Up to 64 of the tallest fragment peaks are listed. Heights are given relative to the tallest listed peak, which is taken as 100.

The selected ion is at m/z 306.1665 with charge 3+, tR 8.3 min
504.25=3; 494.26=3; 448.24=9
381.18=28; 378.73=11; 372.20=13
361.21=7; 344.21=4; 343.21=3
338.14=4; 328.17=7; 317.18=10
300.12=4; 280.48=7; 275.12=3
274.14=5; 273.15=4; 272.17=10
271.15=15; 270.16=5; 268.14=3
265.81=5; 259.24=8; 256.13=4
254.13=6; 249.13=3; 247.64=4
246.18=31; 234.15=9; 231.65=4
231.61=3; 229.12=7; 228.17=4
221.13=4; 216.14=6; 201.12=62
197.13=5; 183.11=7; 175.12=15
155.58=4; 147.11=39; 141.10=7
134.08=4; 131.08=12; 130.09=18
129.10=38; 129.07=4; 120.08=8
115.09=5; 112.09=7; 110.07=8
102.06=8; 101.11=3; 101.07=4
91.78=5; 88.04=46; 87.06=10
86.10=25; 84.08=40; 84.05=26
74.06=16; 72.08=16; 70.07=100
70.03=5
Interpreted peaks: y1 at 147.11, y1++ at 74.06, y2 at 246.18, y3 at 361.21, y4 at 448.24, y5++ at 273.15, b2 at 271.15, b3 at 372.20, y1-H2O at 129.10, y1-NH3 at 130.09, y2-H2O at 228.17, b2-NH3 at 254.13, a1 at 87.06, a3 at 344.21, PSD internal at 300.12, imm. P at 70.07, imm. V at 72.08, imm. K-NH3 at 84.08, imm. D at 88.04, imm. K at 101.11, imm. R-NH3 at 112.09
Interpretation: NRTPSDVK
Probability correct: 0.99
Alternatives: nothing close
PTMs: none
Monoisotopic mass: 915.4774 Da
Cleavages seen: 6 of 7
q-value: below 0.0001
Observed mass: 915.478 Da
Order taken from the database: N1-R2

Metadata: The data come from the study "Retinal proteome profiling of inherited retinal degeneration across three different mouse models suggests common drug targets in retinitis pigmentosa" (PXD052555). The biological source of the sample is Mus musculus. Digest: trypsin. Fragment spectra were generated by HCD and measured on Q Exactive.